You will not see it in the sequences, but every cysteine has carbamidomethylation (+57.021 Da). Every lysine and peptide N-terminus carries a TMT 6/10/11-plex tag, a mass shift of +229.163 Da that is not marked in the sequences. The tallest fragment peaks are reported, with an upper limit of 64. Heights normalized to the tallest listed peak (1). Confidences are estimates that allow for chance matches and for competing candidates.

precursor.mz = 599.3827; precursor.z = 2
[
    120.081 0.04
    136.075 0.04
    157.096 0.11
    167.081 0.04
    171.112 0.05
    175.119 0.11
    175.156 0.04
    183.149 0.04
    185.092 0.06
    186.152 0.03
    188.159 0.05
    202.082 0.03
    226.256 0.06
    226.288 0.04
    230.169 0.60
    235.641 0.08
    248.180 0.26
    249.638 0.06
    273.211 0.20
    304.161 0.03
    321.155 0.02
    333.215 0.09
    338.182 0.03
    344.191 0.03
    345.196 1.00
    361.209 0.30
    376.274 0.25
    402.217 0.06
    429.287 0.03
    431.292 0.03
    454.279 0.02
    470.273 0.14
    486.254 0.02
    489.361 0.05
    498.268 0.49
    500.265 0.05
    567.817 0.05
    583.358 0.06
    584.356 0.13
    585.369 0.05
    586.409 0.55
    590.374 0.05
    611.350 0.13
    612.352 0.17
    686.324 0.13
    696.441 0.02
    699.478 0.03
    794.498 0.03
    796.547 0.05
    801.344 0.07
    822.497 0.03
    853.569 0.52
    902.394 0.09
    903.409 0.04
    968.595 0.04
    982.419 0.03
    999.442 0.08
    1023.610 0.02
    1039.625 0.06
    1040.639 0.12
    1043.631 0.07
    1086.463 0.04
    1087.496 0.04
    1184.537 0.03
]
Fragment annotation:
y1+ +K: 376.274
y3+ +LP: 586.409
y5+ +LP: 796.547
y6+ +G: 853.569
b1+ +D: 345.196
b2+ +G: 402.217
b4+ +LP: 612.352
a4+: 584.356
p-H2O++: 590.374
tag ion: 230.169
Suggested sequence: DGLPLPK
Reliability: 0.75
Lower-ranked matches: DGLPPLK, probability 0.10
These differ by one swap of neighbours.
Neutral mass: 1196.751 Da

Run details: The sample comes from Homo sapiens. Sample details: strain: SaOS-2; material: osteosarcoma cells; tmt mix: MST4 overexpression and empty vector control, three replicates each. Protease: trypsin. Fragment spectra were generated by HCD and measured on Orbitrap Fusion.